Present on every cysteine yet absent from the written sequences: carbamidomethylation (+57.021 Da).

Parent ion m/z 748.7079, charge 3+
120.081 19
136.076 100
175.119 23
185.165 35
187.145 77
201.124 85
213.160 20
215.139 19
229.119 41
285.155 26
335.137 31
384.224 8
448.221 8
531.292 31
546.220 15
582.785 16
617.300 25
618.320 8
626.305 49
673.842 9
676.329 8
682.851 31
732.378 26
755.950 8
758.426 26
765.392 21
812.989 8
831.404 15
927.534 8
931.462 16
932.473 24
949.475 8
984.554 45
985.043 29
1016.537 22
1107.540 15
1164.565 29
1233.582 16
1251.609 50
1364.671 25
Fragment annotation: nothing assigned
Call: not identified
Neutral mass: 2243.102 Da

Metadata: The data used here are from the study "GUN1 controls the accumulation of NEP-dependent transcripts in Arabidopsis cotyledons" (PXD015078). The sample was taken from Arabidopsis thaliana. Recorded for this sample: strain: Col-0; genotype: wild type; material: seedlings (cotyledons); treatment: none (no lincomycin); time: 6 days after sowing; extract: soluble protein fraction. Cleavage enzyme: trypsin. Tandem mass spectra were obtained on Q Exactive.